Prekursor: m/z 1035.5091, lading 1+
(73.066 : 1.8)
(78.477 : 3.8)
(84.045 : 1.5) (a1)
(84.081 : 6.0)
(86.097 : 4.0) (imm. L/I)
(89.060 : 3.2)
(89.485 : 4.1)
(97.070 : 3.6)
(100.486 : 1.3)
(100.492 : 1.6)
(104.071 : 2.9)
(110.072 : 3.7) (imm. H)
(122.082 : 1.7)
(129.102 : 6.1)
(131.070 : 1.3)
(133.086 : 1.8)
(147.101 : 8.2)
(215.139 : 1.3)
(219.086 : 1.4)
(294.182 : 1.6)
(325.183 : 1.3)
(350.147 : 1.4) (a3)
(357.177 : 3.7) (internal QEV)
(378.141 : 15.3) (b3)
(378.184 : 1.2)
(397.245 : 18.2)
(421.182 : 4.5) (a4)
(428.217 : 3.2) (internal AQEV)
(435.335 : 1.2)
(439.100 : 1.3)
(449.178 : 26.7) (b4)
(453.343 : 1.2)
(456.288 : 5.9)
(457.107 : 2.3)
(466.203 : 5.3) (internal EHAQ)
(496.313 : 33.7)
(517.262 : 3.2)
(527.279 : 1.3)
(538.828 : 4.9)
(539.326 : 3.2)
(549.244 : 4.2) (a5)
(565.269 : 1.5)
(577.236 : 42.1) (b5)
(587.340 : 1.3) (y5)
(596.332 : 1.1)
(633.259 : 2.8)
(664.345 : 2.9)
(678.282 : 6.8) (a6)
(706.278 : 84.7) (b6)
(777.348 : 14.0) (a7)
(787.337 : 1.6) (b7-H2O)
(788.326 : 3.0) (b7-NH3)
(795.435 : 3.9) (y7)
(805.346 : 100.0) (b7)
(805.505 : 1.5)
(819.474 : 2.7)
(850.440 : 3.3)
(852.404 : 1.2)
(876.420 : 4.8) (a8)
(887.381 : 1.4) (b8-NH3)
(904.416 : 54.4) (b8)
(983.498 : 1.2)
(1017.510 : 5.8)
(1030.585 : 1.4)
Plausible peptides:
1. [Gln->pyro-Glu]-QEHAQEVVL, firm, 99%
Modifications: cyclisation to pyroglutamate on the N-terminus | Formula: C45H70N12O16 | Error: -1.4 ppm | Matched intensity: 71% | Residues whose order the peaks leave open: Q1-E2

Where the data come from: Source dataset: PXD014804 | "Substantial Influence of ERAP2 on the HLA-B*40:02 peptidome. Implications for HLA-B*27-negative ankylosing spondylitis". Sample source (organism): Homo sapiens. Experimental condition: strain: HMy2.C1R transfected with HLA-B*40:02; material: B lymphoblastoid cells; extract: HLA class I-bound peptides (W6/32 immunoaffinity, acid elution). A protease was not used on the sample before the peptides were measured. The measurements used Q Exactive as the mass spectrometer and HCD for fragmentation.